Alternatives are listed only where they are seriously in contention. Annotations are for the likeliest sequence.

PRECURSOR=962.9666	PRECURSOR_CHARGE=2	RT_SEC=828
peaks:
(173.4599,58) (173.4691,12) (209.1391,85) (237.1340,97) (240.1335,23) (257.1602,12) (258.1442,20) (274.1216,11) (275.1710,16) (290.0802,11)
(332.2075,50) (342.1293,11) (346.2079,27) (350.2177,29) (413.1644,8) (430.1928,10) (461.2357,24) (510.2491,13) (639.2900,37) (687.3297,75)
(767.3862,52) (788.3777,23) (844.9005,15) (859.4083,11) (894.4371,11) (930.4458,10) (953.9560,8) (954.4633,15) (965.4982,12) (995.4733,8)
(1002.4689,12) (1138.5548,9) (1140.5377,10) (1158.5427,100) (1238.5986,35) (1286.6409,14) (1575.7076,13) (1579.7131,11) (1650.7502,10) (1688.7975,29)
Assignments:
- y2+ +QK, 275.1710
- y3+ +A, 346.2079
- y4+ +D, 461.2357
- y6+ +PE, 687.3297
- y7+ +T, 788.3777
- y8+ +A, 859.4083
- y9+ +A, 930.4458
- y11+ +PM, 1158.5427
- y12+ +K, 1286.6409
- y14+ +C(cam)E, 1575.7076
- y15+ +L, 1688.7975
- y15++, 844.9005
- y16++ +V, 894.4371
- b2+ +HV, 237.1340
- b3+ +L, 350.2177
- b4+ +C(cam), 510.2491
- b5+ +E, 639.2900
- b6+ +K, 767.3862
- b8+ +PM, 995.4733
- b11+ +AAT, 1238.5986
- b14+ +PED, 1579.7131
- b15+ +A, 1650.7502
- y2-H2O+, 257.1602
- y2-NH3+, 258.1442
- y11-H2O+, 1140.5377
- b3-H2O+, 332.2075
- a2+, 209.1391
- precursor-H2O++, 953.9560
- int LC(cam), 274.1216
- int C(cam)E, 290.0802
- int PED, 342.1293
- int PEDA, 413.1644
- precursor-H2O++ M+1, 954.4633
Top hit: HVLC(cam)EKPMAATPEDAQK, probability 0.99
Mods: carbamidomethylation on C4
Elemental formula: C81H133N23O27S2
Explained intensity: 87%
Cleavages seen: 13 of 16
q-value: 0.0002
Observed mass: 1923.919 Da
Residues whose order the peaks leave open: P7-M8, P12-E13, Q16-K17

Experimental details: The digestion used trypsin. Instrument used: Orbitrap Fusion. Fragmentation used: HCD.